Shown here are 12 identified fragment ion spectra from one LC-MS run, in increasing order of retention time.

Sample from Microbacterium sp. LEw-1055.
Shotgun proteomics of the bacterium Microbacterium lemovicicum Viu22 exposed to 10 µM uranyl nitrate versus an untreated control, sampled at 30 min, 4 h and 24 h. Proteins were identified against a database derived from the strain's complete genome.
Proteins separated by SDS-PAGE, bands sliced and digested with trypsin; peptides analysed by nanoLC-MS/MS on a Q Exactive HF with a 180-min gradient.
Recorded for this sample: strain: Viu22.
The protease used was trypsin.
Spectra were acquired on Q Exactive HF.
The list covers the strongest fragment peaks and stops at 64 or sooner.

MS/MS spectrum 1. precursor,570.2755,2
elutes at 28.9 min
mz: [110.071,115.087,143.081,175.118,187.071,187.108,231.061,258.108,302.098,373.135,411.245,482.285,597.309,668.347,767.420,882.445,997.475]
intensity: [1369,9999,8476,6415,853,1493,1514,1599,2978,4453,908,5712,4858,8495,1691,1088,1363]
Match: AADDVADAVHR
Confidence: 99%
Other contenders: none
Mods: none; Chemical formula: C46H74N16O18; Error: -0.2 ppm; Cleavages seen: 8 of 10; Observed mass: 1138.536 Da
What each peak is:
a2	115.087
y6	668.347
b2	143.081
y1	175.118
y4	482.285
y5	597.309
b4	373.135
int(ADD)	302.098
y7	767.420
b3	258.108
int(DD)	231.061
immonium H	110.071
y9	997.475
y8	882.445
y3	411.245
int(AD)	187.071

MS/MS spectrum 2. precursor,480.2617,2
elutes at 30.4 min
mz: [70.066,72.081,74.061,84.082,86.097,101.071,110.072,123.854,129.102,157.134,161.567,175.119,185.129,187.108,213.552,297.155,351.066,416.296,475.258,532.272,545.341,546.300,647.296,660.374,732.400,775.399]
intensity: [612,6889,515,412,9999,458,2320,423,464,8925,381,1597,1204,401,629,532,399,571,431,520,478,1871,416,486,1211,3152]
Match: ALDDELRK
Confidence: 98%
Other contenders: none
Mods: none; Chemical formula: C40H70N12O15; Error: +0.5 ppm; Cleavages seen: 4 of 7; Observed mass: 958.509 Da
What each peak is:
immonium L/I	86.097
a2	157.134
y6	775.399
b2	185.129
y3	416.296
y5	660.374
y4	545.341
y1-H2O	129.102
immonium K-NH3	84.082

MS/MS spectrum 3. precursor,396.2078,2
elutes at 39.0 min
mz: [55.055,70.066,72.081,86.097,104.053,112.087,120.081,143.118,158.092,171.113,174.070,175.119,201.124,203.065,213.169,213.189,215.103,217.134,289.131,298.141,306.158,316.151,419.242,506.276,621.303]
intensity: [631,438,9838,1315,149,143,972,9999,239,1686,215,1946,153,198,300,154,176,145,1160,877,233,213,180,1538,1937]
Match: AVDSLMR
Confidence: 99%
Other contenders: none
Mods: none; Chemical formula: C32H58N10O11S; Error: +0.4 ppm; Cleavages seen: 5 of 6; Observed mass: 790.401 Da
What each peak is:
a2	143.118
immonium V	72.081
y1	175.119
y5	621.303
b2	171.113
y4	506.276
immonium L/I	86.097
y2-NH3	289.131
int(DSL-H2O)	298.141
y1-NH3	158.092
y2	306.158
int(DSL)	316.151
int(DS)	203.065
y3	419.242
int(VD)	215.103
int(SL)	201.124
immonium M	104.053
immonium R-NH3	112.087

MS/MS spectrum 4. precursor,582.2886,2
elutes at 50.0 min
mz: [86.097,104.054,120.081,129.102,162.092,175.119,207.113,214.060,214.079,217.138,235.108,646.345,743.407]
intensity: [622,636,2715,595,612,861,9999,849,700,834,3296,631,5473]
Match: SFADPTEAAVR
Confidence: 90%
Other contenders: none
Mods: none; Chemical formula: C50H78N14O18; Error: +0.7 ppm; Cleavages seen: 4 of 10; Observed mass: 1162.563 Da
What each peak is:
a2	207.113
y7	743.407
b2	235.108
immonium F	120.081
y1	175.119
y6	646.345

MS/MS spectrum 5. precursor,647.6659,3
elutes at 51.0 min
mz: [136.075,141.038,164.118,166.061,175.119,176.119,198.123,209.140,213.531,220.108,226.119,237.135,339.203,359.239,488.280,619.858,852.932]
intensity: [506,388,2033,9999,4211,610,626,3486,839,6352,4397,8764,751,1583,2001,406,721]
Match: VHPQLTYVEDRDEALR
Confidence: 90%
Other contenders: none
Mods: none; Chemical formula: C84H133N25O28; Error: +0.4 ppm; Cleavages seen: 4 of 15; Observed mass: 1939.976 Da
What each peak is:
b2	237.135
int(PQ)	226.119
y1	175.119
a2	209.140
y4	488.280
y3	359.239
int(PQL)	339.203
y14++	852.932
int(PQ-CO)	198.123
immonium Y	136.075

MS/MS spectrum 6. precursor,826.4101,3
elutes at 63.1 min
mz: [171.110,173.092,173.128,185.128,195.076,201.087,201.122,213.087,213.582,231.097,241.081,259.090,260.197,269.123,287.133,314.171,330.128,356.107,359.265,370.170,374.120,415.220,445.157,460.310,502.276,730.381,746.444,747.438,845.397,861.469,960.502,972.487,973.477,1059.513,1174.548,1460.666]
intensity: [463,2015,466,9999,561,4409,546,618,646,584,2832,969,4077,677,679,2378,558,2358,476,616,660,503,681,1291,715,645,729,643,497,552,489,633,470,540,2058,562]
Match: LAEEDPTFRVEQNSDTGQTVIK
Confidence: 90%
Other contenders: none
Mods: none; Chemical formula: C105H169N29O40; Error: +0.1 ppm; Cleavages seen: 9 of 21; Observed mass: 2476.208 Da
What each peak is:
b2	185.128
int(AE)	201.087
y2	260.197
int(EE-H2O)	241.081
b3	314.171
int(EED-H2O)	356.107
int(AE-CO)	173.092
y4	460.310
int(EE)	259.090
y7	746.444
int(PTFR)	502.276
int(AEED)	445.157
int(TGQ)	287.133
int(TGQ-H2O)	269.123
int(EED)	374.120
int(DP)	213.087
int(EE-CO)	231.097
int(AEE)	330.128
y8	861.469
int(TV)	201.122
b9	1059.513
y17++	960.502
y3	359.265
int(TV-CO)	173.128

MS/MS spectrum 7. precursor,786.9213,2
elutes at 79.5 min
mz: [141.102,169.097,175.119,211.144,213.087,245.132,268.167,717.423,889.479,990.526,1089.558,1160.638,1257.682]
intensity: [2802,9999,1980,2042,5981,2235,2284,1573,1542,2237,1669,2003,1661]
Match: MLAPAVTGDSGVVSLR
Confidence: 90%
Other contenders: none
Mods: none; Chemical formula: C67H117N19O22S; Error: -3.9 ppm; Cleavages seen: 7 of 15; Observed mass: 1571.828 Da
What each peak is:
int(PAV)	268.167
y10	990.526
b2	245.132
y12	1160.638
y1	175.119
y13	1257.682
y7	717.423
y9	889.479

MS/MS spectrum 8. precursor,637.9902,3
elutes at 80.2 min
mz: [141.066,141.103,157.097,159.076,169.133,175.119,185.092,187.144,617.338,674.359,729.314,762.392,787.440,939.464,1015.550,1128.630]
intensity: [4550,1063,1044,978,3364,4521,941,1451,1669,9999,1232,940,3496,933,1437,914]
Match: ADPSFEHIDIIGGNVATR
Confidence: 90%
Other contenders: none
Mods: none; Chemical formula: C83H130N24O28; Error: +0.1 ppm; Cleavages seen: 6 of 17; Observed mass: 1910.949 Da
What each peak is:
y7	674.359
y1	175.119
y8	787.440
y6	617.338
y10	1015.550
int(PS-CO)	157.097
a2	159.076
int(PS)	185.092
y14-H2O++	762.392
y11	1128.630

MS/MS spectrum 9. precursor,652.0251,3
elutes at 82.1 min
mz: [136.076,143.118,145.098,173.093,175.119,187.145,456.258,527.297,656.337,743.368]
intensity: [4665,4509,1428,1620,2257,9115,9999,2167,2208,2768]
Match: TLQQLLKDATVSEAPPSR
Confidence: 90%
Other contenders: none
Mods: none; Chemical formula: C84H144N24O29; Error: +0.2 ppm; Cleavages seen: 5 of 17; Observed mass: 1953.053 Da
What each peak is:
y4	456.258
a2	187.145
y7	743.368
y1	175.119
y6	656.337
y5	527.297
int(AT)	173.093
int(AT-CO)	145.098

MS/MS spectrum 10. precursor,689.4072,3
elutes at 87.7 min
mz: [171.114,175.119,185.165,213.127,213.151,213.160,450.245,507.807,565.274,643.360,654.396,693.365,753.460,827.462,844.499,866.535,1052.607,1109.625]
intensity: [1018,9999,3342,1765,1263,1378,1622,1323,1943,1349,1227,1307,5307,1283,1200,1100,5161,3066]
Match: VIRDGIVLADGLAIESLRR
Confidence: 90%
Other contenders: none
Mods: none; Chemical formula: C90H160N28O27; Error: -0.5 ppm; Cleavages seen: 8 of 18; Observed mass: 2065.200 Da
What each peak is:
y1	175.119
b7	753.460
b10	1052.607
a2	185.165
b11	1109.625
b2	213.160
y5-NH3	643.360
y9++	507.807
y7-NH3	827.462
b6	654.396
y7	844.499
b8	866.535
int(GI)	171.114

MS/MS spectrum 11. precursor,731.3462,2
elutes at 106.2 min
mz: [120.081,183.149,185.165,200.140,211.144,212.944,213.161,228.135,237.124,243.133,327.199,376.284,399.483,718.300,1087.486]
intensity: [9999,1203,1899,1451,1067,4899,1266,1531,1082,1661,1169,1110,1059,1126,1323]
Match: NLVC[Carbamidomethyl]AC[Carbamidomethyl]PPIEAFA
Confidence: 90%
Other contenders: none
Mods: carbamidomethylation on C4 and carbamidomethylation on C6; Chemical formula: C64H100N16O19S2; Error: -0.9 ppm; Cleavages seen: 4 of 12; Observed mass: 1460.678 Da
What each peak is:
immonium F	120.081
int(LV-CO)	185.165
int(IE)	243.133
b2	228.135
a2	200.140
int(LV)	213.161
int(PI-CO)	183.149
b3	327.199
b6	718.300
y2	237.124
int(PI)	211.144

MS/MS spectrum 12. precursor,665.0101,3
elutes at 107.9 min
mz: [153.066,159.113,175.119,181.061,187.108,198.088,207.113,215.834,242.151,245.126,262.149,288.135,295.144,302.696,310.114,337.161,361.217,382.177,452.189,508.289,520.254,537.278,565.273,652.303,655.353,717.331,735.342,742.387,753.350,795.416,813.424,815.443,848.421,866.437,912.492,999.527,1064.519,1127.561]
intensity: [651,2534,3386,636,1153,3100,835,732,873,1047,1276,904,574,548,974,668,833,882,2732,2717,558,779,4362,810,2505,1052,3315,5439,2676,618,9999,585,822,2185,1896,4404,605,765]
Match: AAGHDISTLQSVASFFVSR
Confidence: 99%
Other contenders: none
Mods: none; Chemical formula: C88H137N25O28; Error: +1.0 ppm; Cleavages seen: 15 of 18; Observed mass: 1992.008 Da
What each peak is:
y7	813.424
y6	742.387
y9	999.527
b6	565.273
y1	175.119
b8-H2O	735.342
b5	452.189
y4	508.289
b8	753.350
int(SV-CO)	159.113
y5	655.353
b9	866.437
y8	912.492
y2	262.149
int(SV)	187.108
y2-NH3	245.126
int(GHD)	310.114
int(SFF)	382.177
int(LQ)	242.151
y3	361.217
b9-H2O	848.421
b7	652.303
a6	537.278
b4	337.161
y7-H2O	795.416
int(FF)	295.144